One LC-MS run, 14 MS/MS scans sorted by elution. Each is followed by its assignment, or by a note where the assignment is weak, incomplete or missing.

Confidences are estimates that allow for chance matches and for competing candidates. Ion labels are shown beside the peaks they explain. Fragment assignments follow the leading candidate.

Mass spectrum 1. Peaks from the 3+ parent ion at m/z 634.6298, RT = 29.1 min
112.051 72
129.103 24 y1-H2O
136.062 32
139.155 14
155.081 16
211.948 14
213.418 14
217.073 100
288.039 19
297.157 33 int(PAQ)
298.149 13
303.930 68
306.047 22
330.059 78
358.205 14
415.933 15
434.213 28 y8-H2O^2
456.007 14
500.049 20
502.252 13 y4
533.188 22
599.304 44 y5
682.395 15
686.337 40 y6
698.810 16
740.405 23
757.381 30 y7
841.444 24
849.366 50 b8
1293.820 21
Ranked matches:
  KSSQDSDTPAQASPPEEK, 90%
Organism: Mus musculus

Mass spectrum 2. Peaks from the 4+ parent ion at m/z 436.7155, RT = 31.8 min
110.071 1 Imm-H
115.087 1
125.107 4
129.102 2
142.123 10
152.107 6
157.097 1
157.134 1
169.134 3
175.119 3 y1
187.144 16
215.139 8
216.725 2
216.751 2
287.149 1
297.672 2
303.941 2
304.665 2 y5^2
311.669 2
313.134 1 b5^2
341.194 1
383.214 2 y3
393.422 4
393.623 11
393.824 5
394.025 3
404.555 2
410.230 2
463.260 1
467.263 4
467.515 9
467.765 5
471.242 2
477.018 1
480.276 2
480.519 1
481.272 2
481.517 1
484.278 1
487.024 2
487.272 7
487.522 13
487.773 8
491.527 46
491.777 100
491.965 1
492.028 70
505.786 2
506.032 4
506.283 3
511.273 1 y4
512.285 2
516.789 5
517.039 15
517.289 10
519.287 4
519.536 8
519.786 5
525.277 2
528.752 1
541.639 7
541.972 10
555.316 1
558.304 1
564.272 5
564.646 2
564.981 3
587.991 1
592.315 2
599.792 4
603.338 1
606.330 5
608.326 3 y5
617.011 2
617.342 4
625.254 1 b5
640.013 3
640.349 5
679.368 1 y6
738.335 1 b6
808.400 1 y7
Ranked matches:
  KEDHDLPTEAPQAHR, 90%
Organism: Mus musculus

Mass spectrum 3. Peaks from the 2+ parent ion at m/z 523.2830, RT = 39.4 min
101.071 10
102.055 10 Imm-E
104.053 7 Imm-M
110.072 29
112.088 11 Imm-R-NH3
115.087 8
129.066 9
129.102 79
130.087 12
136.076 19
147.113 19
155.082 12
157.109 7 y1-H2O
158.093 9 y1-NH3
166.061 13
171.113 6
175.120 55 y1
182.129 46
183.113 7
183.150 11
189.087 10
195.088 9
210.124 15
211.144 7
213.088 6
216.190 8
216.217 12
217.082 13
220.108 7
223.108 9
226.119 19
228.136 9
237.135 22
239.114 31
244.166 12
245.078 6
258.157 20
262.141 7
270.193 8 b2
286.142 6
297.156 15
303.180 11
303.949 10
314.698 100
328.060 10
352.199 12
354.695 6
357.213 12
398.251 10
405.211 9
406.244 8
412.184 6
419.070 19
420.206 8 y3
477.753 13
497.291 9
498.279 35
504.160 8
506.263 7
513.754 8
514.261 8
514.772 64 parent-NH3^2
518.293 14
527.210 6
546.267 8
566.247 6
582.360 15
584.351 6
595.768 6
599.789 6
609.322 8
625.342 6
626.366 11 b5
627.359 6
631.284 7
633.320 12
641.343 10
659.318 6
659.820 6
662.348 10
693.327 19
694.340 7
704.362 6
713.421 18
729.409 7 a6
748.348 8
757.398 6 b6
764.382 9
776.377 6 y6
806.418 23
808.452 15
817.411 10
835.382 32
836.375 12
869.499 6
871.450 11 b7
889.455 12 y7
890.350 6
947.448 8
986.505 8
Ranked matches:
  RLLNEMNR, 90%
Organism: Mus musculus

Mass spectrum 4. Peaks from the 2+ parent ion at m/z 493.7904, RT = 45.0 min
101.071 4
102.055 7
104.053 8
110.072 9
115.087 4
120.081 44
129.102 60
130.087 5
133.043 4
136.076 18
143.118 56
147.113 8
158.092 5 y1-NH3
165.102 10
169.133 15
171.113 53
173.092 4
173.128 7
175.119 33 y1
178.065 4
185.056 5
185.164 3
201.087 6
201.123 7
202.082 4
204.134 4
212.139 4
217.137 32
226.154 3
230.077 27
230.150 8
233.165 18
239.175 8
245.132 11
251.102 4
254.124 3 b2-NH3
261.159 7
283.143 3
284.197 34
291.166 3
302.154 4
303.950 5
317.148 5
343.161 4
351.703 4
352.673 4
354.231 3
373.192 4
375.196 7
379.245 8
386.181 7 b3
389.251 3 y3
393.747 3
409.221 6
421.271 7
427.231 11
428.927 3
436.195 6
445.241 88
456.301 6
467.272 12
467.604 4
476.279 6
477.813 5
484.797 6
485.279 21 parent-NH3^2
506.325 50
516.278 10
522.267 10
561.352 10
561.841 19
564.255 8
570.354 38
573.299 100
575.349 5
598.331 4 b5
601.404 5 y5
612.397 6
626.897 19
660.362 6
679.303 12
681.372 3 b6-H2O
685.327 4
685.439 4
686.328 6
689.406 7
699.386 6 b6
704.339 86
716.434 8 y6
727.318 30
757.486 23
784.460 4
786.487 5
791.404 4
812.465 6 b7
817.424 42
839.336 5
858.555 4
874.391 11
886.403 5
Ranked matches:
  NRDVITLR, 90%
Organism: Mus musculus

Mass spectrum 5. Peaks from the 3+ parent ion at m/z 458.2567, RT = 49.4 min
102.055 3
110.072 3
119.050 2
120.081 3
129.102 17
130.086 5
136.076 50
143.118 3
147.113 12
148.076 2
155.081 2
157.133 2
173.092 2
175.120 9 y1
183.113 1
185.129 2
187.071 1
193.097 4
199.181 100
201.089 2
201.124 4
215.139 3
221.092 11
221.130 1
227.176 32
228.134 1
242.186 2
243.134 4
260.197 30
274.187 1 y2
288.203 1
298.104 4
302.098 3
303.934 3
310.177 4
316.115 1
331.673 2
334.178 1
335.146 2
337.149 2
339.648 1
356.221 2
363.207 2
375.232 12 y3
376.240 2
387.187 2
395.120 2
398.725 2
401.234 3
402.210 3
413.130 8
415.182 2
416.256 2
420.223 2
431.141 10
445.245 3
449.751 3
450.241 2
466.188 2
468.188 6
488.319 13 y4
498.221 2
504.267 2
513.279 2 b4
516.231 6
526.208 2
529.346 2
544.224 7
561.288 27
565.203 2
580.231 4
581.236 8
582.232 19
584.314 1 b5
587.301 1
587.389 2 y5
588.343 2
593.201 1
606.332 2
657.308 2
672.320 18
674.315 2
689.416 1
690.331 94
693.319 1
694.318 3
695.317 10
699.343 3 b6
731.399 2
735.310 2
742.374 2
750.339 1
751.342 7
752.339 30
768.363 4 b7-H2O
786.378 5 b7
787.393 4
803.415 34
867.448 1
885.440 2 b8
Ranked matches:
  IRQDADSVITVR, 90%
Organism: Mus musculus
Looks chimeric with: LLEGEDIK/2 at m/z 458.75, with y1 147.113, b2 227.176, y2 260.197, b3 356.221, y4 504.267, y5 561.288, b6 657.308, y6 690.331, y7 803.415

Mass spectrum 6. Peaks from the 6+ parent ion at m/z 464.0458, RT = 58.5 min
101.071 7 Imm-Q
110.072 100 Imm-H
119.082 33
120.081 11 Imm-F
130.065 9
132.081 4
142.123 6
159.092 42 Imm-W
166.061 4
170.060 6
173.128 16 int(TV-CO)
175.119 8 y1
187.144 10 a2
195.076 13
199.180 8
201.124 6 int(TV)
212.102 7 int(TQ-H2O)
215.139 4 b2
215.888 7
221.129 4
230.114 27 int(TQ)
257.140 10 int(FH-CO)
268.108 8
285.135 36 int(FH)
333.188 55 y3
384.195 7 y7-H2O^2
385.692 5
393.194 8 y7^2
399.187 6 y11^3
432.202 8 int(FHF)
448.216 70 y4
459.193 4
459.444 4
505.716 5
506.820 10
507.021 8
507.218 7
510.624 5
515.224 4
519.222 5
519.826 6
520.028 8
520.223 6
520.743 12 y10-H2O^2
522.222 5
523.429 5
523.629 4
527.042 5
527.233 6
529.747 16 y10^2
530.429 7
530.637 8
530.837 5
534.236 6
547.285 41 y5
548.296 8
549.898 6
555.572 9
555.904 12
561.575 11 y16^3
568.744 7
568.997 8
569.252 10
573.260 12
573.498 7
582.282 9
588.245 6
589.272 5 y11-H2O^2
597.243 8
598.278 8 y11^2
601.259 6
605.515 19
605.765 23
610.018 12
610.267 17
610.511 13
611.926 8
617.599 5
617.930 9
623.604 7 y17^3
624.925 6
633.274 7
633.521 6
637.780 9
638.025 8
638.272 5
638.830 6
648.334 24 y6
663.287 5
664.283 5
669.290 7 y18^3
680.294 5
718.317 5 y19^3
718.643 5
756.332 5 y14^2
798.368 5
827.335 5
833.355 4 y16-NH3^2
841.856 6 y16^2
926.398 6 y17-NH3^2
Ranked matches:
  LTQFHFHWGNSNDHGSEHTVDGTR, 99%

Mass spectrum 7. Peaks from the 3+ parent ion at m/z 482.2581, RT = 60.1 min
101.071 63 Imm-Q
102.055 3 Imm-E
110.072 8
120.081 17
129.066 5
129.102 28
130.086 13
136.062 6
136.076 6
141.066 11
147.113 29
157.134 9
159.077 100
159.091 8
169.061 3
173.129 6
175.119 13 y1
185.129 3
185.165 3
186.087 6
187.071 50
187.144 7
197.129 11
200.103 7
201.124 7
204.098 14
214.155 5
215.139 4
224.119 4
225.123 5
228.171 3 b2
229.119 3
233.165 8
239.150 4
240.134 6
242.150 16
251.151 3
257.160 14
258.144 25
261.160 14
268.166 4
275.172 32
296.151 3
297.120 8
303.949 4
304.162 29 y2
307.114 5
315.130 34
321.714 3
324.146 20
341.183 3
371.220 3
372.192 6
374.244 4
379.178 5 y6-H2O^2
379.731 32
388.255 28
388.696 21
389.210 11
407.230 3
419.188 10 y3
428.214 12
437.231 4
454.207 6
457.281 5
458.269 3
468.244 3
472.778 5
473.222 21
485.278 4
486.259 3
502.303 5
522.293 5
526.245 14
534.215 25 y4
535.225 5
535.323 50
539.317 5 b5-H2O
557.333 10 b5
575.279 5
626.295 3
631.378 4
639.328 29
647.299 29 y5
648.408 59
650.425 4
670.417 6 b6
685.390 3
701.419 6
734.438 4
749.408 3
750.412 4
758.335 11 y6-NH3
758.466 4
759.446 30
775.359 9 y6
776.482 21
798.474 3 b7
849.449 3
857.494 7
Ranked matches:
  VKELSIQIDDER, 90%
Organism: Mus musculus
Looks chimeric with: DAQLFIQK/2 at m/z 481.77, with y1 147.113, b2 187.071, y2 275.172, b3 315.130, y3 388.255, b4 428.214, y4 535.323, b5 575.279, y5 648.408

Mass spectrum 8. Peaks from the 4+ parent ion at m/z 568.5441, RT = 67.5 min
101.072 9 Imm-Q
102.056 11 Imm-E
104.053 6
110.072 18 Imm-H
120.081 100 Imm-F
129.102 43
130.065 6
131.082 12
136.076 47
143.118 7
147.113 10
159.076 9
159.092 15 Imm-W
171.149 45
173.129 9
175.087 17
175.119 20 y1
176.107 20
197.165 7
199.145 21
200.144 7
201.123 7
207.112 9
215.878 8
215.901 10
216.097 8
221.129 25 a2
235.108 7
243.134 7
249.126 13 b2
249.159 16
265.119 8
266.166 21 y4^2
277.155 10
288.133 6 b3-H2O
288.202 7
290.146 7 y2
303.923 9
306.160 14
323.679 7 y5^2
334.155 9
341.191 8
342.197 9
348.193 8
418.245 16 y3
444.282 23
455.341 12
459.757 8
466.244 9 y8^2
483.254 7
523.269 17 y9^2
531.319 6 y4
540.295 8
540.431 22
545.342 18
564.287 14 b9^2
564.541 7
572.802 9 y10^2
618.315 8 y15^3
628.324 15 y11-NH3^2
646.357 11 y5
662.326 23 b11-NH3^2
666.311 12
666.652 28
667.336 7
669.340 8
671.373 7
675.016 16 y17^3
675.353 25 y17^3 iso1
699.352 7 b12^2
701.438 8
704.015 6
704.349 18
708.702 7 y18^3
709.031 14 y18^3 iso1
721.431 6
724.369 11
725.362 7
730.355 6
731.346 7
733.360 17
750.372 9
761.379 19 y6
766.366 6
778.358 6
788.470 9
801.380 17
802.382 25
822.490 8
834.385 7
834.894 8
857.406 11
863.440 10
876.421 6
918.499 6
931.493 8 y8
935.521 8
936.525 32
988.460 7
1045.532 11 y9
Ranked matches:
  FTGIKHEWQVNGLDDIKDR, 99%
Organism: Mus musculus

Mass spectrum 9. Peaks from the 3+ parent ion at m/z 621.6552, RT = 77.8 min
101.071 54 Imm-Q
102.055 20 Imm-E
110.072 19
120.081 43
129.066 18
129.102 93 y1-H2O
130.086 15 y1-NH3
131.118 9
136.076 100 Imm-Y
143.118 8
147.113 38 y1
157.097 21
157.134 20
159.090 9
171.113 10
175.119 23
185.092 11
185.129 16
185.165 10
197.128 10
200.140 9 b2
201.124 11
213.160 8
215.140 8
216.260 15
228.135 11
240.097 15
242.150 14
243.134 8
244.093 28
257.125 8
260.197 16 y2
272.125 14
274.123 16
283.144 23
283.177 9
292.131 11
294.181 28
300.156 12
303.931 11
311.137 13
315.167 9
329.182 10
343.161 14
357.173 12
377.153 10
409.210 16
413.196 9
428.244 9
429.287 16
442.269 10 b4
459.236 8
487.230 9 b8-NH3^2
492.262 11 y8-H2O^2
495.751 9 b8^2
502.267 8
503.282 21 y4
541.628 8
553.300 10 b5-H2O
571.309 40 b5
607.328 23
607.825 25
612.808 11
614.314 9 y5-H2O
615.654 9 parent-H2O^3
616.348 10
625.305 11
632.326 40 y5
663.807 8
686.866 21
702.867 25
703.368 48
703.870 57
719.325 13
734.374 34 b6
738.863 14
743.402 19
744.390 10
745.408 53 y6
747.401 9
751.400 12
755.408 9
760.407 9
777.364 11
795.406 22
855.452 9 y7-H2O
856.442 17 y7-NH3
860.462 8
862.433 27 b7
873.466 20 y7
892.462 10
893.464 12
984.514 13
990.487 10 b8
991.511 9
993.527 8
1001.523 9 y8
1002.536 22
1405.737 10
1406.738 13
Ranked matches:
  KALEEYQQQLENELK, 99%
Organism: Mus musculus

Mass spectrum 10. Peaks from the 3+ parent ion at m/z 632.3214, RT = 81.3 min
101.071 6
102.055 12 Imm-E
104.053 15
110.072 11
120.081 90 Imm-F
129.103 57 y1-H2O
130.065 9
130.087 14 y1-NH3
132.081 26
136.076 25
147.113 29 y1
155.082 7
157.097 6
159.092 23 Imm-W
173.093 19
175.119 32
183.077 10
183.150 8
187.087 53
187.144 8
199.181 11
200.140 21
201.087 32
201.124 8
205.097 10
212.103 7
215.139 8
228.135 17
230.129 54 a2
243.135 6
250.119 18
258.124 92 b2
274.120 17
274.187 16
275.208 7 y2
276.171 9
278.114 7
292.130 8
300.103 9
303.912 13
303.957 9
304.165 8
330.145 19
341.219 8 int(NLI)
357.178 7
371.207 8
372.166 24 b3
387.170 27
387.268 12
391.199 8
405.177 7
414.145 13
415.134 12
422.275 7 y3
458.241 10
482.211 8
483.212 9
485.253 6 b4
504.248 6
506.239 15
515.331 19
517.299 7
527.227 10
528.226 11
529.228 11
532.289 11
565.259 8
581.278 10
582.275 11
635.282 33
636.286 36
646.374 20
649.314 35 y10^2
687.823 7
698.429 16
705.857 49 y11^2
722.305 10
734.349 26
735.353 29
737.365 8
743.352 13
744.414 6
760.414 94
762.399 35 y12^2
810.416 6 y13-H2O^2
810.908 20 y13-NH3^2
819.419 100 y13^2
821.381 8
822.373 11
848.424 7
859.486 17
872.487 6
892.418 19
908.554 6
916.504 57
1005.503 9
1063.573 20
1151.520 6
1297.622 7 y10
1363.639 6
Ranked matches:
  AWNLIC(cam)DVSREEFKK, 99%
Organism: Mus musculus

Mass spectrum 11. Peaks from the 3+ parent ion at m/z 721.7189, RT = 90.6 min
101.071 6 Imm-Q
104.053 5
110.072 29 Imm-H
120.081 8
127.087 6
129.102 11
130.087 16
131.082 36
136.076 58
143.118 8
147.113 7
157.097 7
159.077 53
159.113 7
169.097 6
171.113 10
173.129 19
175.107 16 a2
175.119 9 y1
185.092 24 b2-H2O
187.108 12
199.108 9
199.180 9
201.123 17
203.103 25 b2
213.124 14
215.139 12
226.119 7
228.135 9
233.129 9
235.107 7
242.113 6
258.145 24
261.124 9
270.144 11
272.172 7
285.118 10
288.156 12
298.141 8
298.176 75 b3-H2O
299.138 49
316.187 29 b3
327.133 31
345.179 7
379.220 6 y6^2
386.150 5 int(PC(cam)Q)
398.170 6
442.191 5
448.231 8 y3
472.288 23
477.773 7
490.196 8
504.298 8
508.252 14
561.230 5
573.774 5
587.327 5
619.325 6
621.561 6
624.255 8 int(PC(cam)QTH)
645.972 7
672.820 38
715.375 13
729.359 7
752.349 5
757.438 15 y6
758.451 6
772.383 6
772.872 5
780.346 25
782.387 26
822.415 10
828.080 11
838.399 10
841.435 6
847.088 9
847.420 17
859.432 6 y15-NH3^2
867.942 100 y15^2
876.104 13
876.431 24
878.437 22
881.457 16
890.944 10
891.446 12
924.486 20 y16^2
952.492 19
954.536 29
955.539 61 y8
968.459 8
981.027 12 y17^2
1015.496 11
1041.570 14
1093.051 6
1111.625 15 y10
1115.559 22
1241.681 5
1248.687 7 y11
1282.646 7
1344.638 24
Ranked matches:
  TTLLPC(cam)QTHGVPTPLVSWR, 99%
Organism: Mus musculus
Looks chimeric with: YYYAVYDMVVR/2 at m/z 721.34, with b2 327.133, b3 490.196, y4 504.298, y5 619.325, y6 782.387, y7 881.457, y8 952.492, y9 1115.559

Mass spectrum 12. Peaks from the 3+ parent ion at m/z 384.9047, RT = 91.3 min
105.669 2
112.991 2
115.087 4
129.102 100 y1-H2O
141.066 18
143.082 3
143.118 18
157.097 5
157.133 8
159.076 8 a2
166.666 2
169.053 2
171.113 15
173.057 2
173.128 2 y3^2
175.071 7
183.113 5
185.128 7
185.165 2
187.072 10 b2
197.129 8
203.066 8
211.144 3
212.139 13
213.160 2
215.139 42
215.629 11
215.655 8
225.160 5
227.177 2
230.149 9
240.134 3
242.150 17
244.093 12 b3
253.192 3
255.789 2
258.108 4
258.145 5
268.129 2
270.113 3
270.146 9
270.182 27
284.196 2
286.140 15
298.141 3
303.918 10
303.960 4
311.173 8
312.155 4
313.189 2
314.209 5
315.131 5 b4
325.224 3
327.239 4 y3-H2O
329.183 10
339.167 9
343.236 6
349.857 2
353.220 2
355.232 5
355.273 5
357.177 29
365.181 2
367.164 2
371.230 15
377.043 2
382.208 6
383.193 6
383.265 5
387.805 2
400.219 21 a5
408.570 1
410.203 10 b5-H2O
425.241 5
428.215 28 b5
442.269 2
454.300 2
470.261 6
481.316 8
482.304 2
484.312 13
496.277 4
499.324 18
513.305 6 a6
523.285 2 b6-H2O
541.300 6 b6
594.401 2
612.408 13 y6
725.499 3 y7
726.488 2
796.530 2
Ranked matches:
  ADGALLPIGVVK, 80%
  ADGALLIPGVVK, 10%
The peaks leave doubt about the order of one residue pair.

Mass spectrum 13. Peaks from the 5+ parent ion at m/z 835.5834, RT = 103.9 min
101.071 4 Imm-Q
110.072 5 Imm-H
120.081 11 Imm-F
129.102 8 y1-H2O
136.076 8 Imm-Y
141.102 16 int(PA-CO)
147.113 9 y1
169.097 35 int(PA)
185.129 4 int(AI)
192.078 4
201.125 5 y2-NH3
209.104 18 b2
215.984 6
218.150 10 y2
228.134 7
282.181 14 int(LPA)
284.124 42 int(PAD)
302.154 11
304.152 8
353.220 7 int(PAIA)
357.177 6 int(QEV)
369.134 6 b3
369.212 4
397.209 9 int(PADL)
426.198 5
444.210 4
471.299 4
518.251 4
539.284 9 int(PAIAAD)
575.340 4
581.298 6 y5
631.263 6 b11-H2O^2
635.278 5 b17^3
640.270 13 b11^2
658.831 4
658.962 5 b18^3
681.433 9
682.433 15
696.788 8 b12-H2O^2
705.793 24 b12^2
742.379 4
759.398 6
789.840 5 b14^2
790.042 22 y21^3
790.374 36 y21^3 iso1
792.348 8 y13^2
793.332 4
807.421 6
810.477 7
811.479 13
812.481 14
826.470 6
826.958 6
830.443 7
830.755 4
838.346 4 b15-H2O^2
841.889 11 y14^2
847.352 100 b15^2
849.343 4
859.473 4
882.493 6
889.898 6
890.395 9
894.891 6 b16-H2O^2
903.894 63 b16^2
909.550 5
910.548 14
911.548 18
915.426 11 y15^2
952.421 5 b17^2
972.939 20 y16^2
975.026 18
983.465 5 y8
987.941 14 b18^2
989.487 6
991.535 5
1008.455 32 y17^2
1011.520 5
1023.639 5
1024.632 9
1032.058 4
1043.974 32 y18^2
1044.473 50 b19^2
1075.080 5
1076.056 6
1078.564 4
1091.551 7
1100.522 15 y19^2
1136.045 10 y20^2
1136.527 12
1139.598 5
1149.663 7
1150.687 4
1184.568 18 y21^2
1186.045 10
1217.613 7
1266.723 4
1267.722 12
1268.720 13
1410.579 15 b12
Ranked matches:
  AHC(cam)LSEVEHDTMPADLPAIAADFVEDQEVC(cam)KNYAEAK, 99%
Organism: Mus musculus

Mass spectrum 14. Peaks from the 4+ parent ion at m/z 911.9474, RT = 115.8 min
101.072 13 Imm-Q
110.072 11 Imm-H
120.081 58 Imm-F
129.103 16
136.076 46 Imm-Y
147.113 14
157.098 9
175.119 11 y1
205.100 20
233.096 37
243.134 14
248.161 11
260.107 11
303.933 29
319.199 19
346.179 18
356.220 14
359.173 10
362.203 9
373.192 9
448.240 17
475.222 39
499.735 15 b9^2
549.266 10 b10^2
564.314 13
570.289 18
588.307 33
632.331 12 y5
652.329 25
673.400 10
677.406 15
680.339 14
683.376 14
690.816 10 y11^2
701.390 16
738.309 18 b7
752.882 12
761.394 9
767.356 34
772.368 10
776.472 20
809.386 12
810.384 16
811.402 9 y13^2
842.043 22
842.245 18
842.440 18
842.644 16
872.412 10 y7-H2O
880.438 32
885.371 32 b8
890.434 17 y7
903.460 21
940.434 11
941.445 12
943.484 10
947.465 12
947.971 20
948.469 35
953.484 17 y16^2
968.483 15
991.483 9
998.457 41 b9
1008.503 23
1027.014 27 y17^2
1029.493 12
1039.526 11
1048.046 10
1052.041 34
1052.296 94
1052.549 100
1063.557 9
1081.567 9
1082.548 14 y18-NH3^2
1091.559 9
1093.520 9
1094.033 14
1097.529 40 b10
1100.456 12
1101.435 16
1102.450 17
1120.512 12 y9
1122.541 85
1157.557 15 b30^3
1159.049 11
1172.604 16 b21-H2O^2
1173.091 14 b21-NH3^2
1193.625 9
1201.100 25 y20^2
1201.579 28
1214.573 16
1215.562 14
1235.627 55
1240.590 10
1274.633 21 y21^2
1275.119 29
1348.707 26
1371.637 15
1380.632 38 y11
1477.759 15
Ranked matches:
  ADHGDEIFLVFGYQFGNIKLPYTEEEEQLSR, 90%
Organism: Mus musculus
Looks chimeric with: TMLELLNQLDGFEATK/2 at m/z 911.97, with y1 147.113, b2 233.096, y2 248.161, y3 319.199, b3 346.179, y4 448.240, b4 475.222, b5 588.307, y6 652.329, b6 701.390, y7 767.356, y8 880.438, y9 1008.503, y10 1122.541, y11 1235.627, y12 1348.707, y13 1477.759

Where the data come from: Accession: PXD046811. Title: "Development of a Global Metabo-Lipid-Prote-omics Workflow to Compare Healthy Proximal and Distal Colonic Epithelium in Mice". Source organism: Mus musculus. Experimental condition: genotype: wild type; health: healthy. The proteins were cleaved with trypsin. MS instrument: Q Exactive HF-X | fragmentation: HCD.